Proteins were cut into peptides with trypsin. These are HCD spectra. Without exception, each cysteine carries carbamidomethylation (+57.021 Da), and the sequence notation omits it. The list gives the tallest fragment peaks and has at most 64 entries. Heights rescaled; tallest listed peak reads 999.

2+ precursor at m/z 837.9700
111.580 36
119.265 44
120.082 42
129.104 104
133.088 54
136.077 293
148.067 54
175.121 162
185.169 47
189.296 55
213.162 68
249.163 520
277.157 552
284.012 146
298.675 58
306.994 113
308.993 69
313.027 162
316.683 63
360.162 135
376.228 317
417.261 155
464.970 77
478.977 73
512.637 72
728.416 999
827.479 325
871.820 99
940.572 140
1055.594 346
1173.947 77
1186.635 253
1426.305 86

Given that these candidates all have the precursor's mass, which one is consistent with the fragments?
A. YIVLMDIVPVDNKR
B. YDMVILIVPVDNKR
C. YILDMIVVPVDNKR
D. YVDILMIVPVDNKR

It's A: YIVLMDIVPVDNKR. Count of matched b and y ions: 9 for A, 5 for B, 5 for C and 5 for D.

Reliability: 0.99
Matched peaks:
| m/z | ion |
|---|---|
| 175.121 | y(1) |
| 417.261 | y(3) |
| 728.416 | y(6) |
| 827.479 | y(7) |
| 940.572 | y(8) |
| 1055.594 | y(9) |
| 1186.635 | y(10) |
| 277.157 | b(2) |
| 376.228 | b(3) |
| 249.163 | a(2) |
| 213.162 | internal IV |
| 360.162 | internal LMD |
| 136.077 | imm Y |